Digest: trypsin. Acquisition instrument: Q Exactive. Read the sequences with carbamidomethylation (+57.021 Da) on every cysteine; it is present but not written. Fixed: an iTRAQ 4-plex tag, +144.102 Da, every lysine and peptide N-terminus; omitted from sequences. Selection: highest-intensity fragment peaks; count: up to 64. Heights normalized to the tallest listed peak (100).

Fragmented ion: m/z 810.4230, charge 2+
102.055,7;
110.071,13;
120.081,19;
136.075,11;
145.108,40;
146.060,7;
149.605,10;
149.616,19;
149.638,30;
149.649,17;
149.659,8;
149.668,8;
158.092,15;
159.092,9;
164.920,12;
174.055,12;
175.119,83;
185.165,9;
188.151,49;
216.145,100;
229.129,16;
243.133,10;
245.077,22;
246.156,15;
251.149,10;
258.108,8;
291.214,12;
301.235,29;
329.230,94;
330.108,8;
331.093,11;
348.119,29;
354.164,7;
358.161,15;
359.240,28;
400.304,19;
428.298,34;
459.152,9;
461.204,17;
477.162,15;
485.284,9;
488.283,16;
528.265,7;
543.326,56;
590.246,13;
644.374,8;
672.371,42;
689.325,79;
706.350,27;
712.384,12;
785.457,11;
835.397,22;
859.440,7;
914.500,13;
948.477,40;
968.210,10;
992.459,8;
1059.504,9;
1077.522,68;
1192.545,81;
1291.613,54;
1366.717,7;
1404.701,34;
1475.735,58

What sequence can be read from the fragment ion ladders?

Precursor (2+) at m/z 810.4230: neutral mass 1618.831 Da.

y ladder as read from the C-terminus, with water plus a proton (19.018) as the base:
y1 175.119: +156.101 = R
y2 246.156: +71.037 = A
y3 359.240: +113.084 = L/I
y4 488.283: +129.043 = E
y? 706.350: +218.067 = a mass that would fit A + M(+15.99), or M + S
y? 835.397: +129.047 = E
y? 948.477: +113.080 = L/I
y? 1077.522: +129.045 = E
y? 1192.545: +115.023 = D
y? 1291.613: +99.068 = V
y? 1404.701: +113.088 = L/I
Beyond the last y ion, up to the whole peptide (MH+): 215.14 = A with the terminal +144.10

b fragments, read from the N-terminus, starting with one proton (1.007):
b1 216.145: +215.138 = A with the terminal +144.10
b2 329.230: +113.085 = L/I
b3 428.298: +99.068 = V
b4 543.326: +115.028 = D
b5 672.371: +129.045 = E
b6 785.457: +113.086 = L/I
b7 914.500: +129.043 = E

These singly charged ions give only part of the sequence: ALVDELE[218.067]ELAR. Leu and Ile weigh the same, so both are written L.

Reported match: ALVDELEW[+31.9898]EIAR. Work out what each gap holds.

- W[+31.9898]: calculated 218.069, observed 218.067
Total: 1618.832 Da calculated, 1618.831 Da from the precursor.

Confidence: probable
Assignments:
  175.12 y1
  246.16 y2
  359.24 y3
  488.28 y4
  706.35 y5
  835.40 y6
  948.48 y7
  1077.52 y8
  1192.55 y9
  1291.61 y10
  1404.70 y11
  216.15 b1
  329.23 b2
  428.30 b3
  543.33 b4
  672.37 b5
  785.46 b6
  914.50 b7
  158.09 y1-NH3
  229.13 y2-NH3
  689.33 y5-NH3
  1059.50 y8-H2O
  188.15 a1
  301.24 a2
  400.30 a3
  644.37 a5
  243.13 internal EL
  245.08 internal DE
  330.11 internal EW[+31.9898]-H2O
  348.12 internal EW[+31.9898]
  358.16 internal DEL
  459.15 internal EW[+31.9898]E-H2O
  461.20 internal LEW[+31.9898]
  477.16 internal EW[+31.9898]E
  590.25 internal ELEW[+31.9898]
  102.06 Imm-E
  159.09 Imm-W
  145.11 intact tag